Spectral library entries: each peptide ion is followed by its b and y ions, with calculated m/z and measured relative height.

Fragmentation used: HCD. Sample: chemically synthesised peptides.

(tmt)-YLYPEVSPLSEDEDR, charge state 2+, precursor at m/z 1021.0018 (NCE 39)
175.119 42 y1
290.146 17 y2
393.234 100 b1
419.188 35 y3
506.318 84 b2
524.233 1 y9++
534.215 11 y4
663.258 3 y5
669.381 44 b3
750.290 4 y6
895.476 11 b5
960.427 11 y8
994.545 4 b6
1047.459 8 y9
1081.577 5 b7
1146.527 9 y10
1275.570 3 y11
1372.623 31 y12
1535.686 7 y13
1648.770 4 y14

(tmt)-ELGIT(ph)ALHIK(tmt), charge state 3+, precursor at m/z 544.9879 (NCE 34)
313.713 99 y3++
359.213 4 b1
370.255 9 y4++
376.276 78 y1
405.774 5 y5++
472.297 5 b2
489.360 100 y2
529.318 12 b3
572.802 3 b8++
626.419 32 y3
642.402 11 b4
739.503 7 y4
810.540 1 y5
1007.538 2 b7

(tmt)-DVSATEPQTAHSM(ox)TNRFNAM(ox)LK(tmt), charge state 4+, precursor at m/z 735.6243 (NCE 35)
345.197 8 b1
376.276 12 y1
444.266 7 b2
489.360 7 y2
531.298 11 b3
570.959 5 y12+++
594.638 2 y13+++
602.335 22 b4
619.847 6 y8++
628.320 2 y14+++
636.395 2 y3
657.985 1 b16+++
671.007 2 y15+++
683.844 6 b11++
703.382 39 b5
707.432 2 y4
727.360 7 b12++
743.889 3 y10++
745.022 1 b18+++
787.405 12 y11++
832.425 100 b6
855.935 10 y12++
891.453 5 y13++
929.478 6 b7
941.977 8 y14++
1006.006 2 y15++
1054.533 4 y16++
1057.536 6 b8
1158.584 4 b9
1229.621 7 b10

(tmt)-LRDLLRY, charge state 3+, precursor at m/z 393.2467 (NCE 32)
182.081 17 y1
250.181 27 b2++
307.695 100 b3++
338.182 38 y2
343.254 36 b1
364.237 36 b4++
418.243 7 y6++
420.779 43 b5++
451.266 97 y3
498.829 4 b6++
564.350 70 y4
614.382 4 b3
679.377 42 y5
727.466 5 b4
840.550 3 b5

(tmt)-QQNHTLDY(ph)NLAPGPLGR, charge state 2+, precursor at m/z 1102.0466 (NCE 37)
175.119 41 y1
232.140 11 y2
358.229 40 b1
442.277 12 y4
486.287 22 b2
499.299 11 y5
596.352 100 y6
600.330 29 b3
667.389 26 y7
712.314 8 b9++
737.389 17 b4
838.437 10 b5
894.516 11 y9
951.521 9 b6
1066.548 35 b7
1137.545 29 y10
1252.572 11 y11
1365.656 9 y12

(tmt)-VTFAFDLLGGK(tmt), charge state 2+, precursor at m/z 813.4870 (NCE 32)
329.239 94 b1
376.276 20 y1
430.286 49 b2
433.297 28 y2
490.319 93 y3
577.355 42 b3
603.403 47 y4
648.392 53 b4
716.487 99 y5
795.460 29 b5
831.514 39 y6
910.487 100 b6
978.582 44 y7
1023.571 38 b7
1049.619 36 y8
1136.655 34 b8
1193.677 11 b9
1196.688 26 y9
1250.698 6 b10
1297.735 60 y10

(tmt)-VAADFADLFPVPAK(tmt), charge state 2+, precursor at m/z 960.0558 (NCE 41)
329.239 33 b1
376.276 37 y1
400.276 27 b2
447.313 6 y2
471.313 13 b3
544.366 100 y3
586.340 54 b4
643.434 4 y4
733.408 13 b5
740.487 16 y5
804.445 7 b6
887.555 3 y6
919.472 52 b7
1032.556 13 b8
1179.625 6 b9

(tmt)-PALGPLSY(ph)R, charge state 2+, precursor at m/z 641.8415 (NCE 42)
175.119 60 y1
327.223 6 b1
398.260 91 b2
418.149 11 y2
505.181 14 y3
511.344 50 b3
568.366 100 b4
618.265 4 y4
665.418 5 b5
715.317 30 y5
772.339 49 y6
778.502 20 b6
865.534 9 b7
885.423 21 y7
956.460 17 y8

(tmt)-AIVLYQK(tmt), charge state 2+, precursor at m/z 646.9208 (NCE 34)
301.207 86 b1
376.276 50 y1
414.291 100 b2
504.334 44 y2
513.360 91 b3
626.444 78 b4
667.398 82 y3
780.482 73 y4
789.507 32 b5
879.550 67 y5
917.566 20 b6
992.634 41 y6

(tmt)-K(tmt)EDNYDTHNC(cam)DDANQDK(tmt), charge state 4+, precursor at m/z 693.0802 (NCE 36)
376.276 100 y1
416.252 39 b3++
487.917 10 b8+++
491.303 46 y2
525.932 31 b9+++
579.275 14 b10+++
612.319 93 b6++
617.617 30 b11+++
619.361 31 y3
655.960 87 b12+++
662.843 56 b7++
679.639 25 b13+++
717.653 13 b14+++
723.317 7 y10++
731.372 31 b8++
733.404 29 y4
773.841 5 y11++
788.394 12 b9++
804.441 21 y5
919.468 20 y6
983.436 14 b12++
1034.495 14 y7
1194.526 14 y8
1223.631 7 b6
1308.569 7 y9
1324.678 7 b7